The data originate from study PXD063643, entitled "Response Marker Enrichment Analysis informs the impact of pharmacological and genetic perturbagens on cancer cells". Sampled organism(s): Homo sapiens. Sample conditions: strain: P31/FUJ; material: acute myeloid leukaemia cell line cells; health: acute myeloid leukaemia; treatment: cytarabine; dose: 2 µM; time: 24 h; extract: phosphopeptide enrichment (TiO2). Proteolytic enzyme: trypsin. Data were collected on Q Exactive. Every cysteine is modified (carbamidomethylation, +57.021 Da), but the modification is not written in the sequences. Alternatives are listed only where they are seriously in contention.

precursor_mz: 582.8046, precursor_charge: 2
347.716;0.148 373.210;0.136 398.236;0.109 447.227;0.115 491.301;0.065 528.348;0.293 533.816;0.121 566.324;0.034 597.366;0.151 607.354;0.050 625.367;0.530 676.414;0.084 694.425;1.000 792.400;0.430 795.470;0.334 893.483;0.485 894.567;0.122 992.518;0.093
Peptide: ATVTPS(ph)PVKGK
Probability: 0.99
Molecular formula: C48H86N13O18P | Monoisotopic mass: 1163.5951 Da | Precursor error: -0.4 ppm | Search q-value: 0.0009 | From protein: Nuclear ubiquitous casein and cyclin-dependent kinase substrate 1 (NUCKS1, Q9H1E3) | Organism: Homo sapiens | Order not fixed by the main ion series: A1-T2, P5-S6, P7-K11
Ion assignments: y5 528.348, y7 792.400, y8(2+) 447.227, y9 992.518, b4 373.210, y6-98 597.366, y7-98 694.425, y7-98(2+) 347.716, y8-98 795.470, y8-98(2+) 398.236, precursor-98(2+) 533.816